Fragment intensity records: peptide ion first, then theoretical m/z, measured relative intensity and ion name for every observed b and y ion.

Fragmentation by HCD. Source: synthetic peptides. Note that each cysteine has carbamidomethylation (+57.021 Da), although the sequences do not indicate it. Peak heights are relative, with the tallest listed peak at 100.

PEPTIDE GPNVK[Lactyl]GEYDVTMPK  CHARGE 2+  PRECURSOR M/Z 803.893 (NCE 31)
m=147.113;h=22 y(1)
m=155.081;h=34 b(2)
m=244.166;h=100 y(2)
m=269.124;h=55 b(3)
m=368.193;h=32 b(4)
m=375.206;h=40 y(3)
m=476.254;h=28 y(4)
m=566.269;h=6 b(10)(2+)
m=568.309;h=26 b(5)
m=575.322;h=14 y(5)
m=616.793;h=1 b(11)(2+)
m=620.300;h=6 y(10)(2+)
m=682.314;h=15 b(12)(2+)
m=690.349;h=8 y(6)
m=754.373;h=4 b(7)
m=775.382;h=11 y(13)(2+)
m=853.412;h=18 y(7)
m=917.436;h=1 b(8)
m=982.455;h=5 y(8)
m=1032.463;h=3 b(9)
m=1039.476;h=67 y(9)
m=1131.532;h=3 b(10)
m=1232.579;h=3 b(11)
m=1239.593;h=52 y(10)
m=1338.661;h=10 y(11)
m=1452.704;h=2 y(12)

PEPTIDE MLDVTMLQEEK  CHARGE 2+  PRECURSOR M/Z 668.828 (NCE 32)
m=147.113;h=18 y(1)
m=245.132;h=52 b(2)
m=276.155;h=14 y(2)
m=360.159;h=84 b(3)
m=405.198;h=9 y(3)
m=459.227;h=1 b(4)
m=489.252;h=1 y(8)(2+)
m=533.257;h=32 y(4)
m=560.275;h=11 b(5)
m=603.308;h=1 y(10)(2+)
m=646.341;h=34 y(5)
m=691.315;h=1 b(6)
m=777.381;h=22 y(6)
m=804.399;h=2 b(7)
m=878.429;h=73 y(7)
m=977.497;h=20 y(8)
m=1092.524;h=100 y(9)
m=1205.608;h=12 y(10)

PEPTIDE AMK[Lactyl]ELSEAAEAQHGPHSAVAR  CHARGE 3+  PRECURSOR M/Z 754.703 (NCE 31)
m=175.119;h=58 y(1)
m=203.085;h=15 b(2)
m=246.156;h=10 y(2)
m=345.224;h=5 y(3)
m=397.717;h=3 y(8)(2+)
m=403.201;h=51 b(3)
m=416.262;h=2 y(4)
m=431.205;h=26 b(7)(2+)
m=466.246;h=5 y(9)(2+)
m=503.294;h=2 y(5)
m=532.244;h=26 b(4)
m=565.794;h=22 y(11)(2+)
m=630.316;h=46 y(12)(2+)
m=640.353;h=12 y(6)
m=645.328;h=21 b(5)
m=701.353;h=44 y(14)(2+)
m=737.405;h=40 y(7)
m=765.874;h=25 y(15)(2+)
m=794.427;h=33 y(8)
m=809.390;h=100 y(16)(2+)
m=865.932;h=30 y(17)(2+)
m=930.453;h=65 y(18)(2+)
m=932.439;h=4 b(8)
m=1030.511;h=35 y(19)(2+)
m=1044.494;h=5 b(20)(2+)
m=1059.544;h=18 y(10)
m=1096.032;h=15 y(20)(2+)
m=1130.581;h=12 y(11)
m=1330.661;h=10 y(13)
m=1617.773;h=6 y(16)